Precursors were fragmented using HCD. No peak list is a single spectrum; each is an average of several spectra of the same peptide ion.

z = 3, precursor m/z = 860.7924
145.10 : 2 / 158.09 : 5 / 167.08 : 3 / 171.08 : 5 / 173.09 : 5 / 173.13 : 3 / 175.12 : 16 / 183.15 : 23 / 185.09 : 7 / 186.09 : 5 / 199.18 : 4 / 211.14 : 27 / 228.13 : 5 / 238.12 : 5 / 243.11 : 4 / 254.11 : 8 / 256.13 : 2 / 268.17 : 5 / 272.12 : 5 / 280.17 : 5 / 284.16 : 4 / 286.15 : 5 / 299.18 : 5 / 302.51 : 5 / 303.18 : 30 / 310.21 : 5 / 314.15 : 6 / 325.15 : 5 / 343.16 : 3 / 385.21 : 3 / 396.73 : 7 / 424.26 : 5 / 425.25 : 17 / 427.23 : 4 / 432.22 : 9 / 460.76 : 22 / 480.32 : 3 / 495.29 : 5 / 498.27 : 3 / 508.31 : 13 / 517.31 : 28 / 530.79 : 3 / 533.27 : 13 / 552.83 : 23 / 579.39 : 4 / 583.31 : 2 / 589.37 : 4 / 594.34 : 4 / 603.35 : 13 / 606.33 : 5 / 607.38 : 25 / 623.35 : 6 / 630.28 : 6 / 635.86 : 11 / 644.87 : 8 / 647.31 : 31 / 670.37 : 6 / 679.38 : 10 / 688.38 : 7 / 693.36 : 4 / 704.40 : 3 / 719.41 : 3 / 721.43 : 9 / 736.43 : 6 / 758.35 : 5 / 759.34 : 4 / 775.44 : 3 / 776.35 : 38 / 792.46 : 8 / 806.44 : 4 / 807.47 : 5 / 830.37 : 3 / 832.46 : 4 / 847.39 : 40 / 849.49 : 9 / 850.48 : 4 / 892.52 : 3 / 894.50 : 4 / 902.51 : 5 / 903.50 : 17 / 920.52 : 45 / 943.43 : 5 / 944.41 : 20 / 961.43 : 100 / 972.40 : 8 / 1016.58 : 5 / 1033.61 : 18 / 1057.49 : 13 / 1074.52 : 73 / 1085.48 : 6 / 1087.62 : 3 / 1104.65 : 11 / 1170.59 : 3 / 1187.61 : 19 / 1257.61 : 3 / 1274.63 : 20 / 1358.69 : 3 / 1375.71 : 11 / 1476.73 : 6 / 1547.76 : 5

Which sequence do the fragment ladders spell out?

The precursor is at m/z 860.7924, its charge is 3+, and its neutral mass is 2579.355 Da.

y ladder, read from the C-terminal end, beginning with water plus a proton (19.018):
y1 175.12: +156.10 = R
y2 303.18: +128.06 = Q
y3 432.22: +129.04 = E
y4 533.27: +101.05 = T
y5 647.31: +114.04 = N
y6 776.35: +129.04 = E
y7 847.39: +71.04 = A
y8 961.43: +114.04 = N
y9 1074.52: +113.09 = L/I
y10 1187.61: +113.09 = L/I
y11 1274.63: +87.02 = S
y13 1476.73: +202.10 = maybe T + T
y14 1547.76: +71.03 = A
From the last y ion up to MH+: 1032.60 = an unassigned stretch

b series, N-terminal end first, starting from the mass of a proton (1.007):
b2 211.14: +210.13 = a gap that may be L/I + P (this step gives no order)
b? 508.31: +297.17 = an unassigned stretch
b? 607.38: +99.07 = V
b? 721.43: +114.05 = N
b? 792.46: +71.03 = A
b? 849.49: +57.03 = G
b? 920.52: +71.03 = A
b? 1033.61: +113.09 = L/I
b? 1104.65: +71.04 = A

Together the steps give [gap 210.13][gap 297.17]VNAGALA[gap 202.10]SLLNAENTEQR, with each open stretch written as its mass. L stands for leucine or isoleucine, which have the same mass.

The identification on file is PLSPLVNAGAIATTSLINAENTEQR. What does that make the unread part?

- PL: calculated 210.137, observed 210.13
- SPL: calculated 297.169, observed 297.17
- TT: calculated 202.095, observed 202.10
The peptide's calculated mass is 2579.355 Da.

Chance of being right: 99%
Peak annotations:
| m/z | ion |
|---|---|
| 145.10 | int AT-CO |
| 158.09 | y1-NH3 |
| 167.08 | int SP-H2O |
| 173.09 | int AT |
| 175.12 | y1 |
| 183.15 | a2 |
| 185.09 | int SP |
| 186.09 | int NA |
| 211.14 | b2 |
| 228.13 | int IN |
| 243.11 | int NAG |
| 280.17 | b3-H2O |
| 286.15 | y2-NH3 |
| 299.18 | int INA |
| 303.18 | y2 |
| 310.21 | int PLV |
| 314.15 | int NAGA |
| 424.26 | int PLVN |
| 432.22 | y3 |
| 480.32 | a5 |
| 495.29 | int PLVNA |
| 508.31 | b5 |
| 533.27 | y4 |
| 579.39 | a6 |
| 589.37 | b6-H2O |
| 607.38 | b6 |
| 630.28 | y5-NH3 |
| 647.31 | y5 |
| 704.40 | b7-NH3 |
| 721.43 | b7 |
| 758.35 | y6-H2O |
| 759.34 | y6-NH3 |
| 775.44 | b8-NH3 |
| 776.35 | y6 |
| 792.46 | b8 |
| 830.37 | y7-NH3 |
| 832.46 | b9-NH3 |
| 847.39 | y7 |
| 849.49 | b9 |
| 850.48 | b9 M+1 |
| 892.52 | a10 |
| 902.51 | b10-H2O |
| 903.50 | b10-NH3 |
| 920.52 | b10 |
| 943.43 | y8-H2O |
| 944.41 | y8-NH3 |
| 961.43 | y8 |
| 1016.58 | b11-NH3 |
| 1033.61 | b11 |
| 1057.49 | y9-NH3 |
| 1074.52 | y9 |
| 1087.62 | b12-NH3 |
| 1104.65 | b12 |
| 1170.59 | y10-NH3 |
| 1187.61 | y10 |
| 1257.61 | y11-NH3 |
| 1274.63 | y11 |
| 1476.73 | y13 |
| 1547.76 | y14 |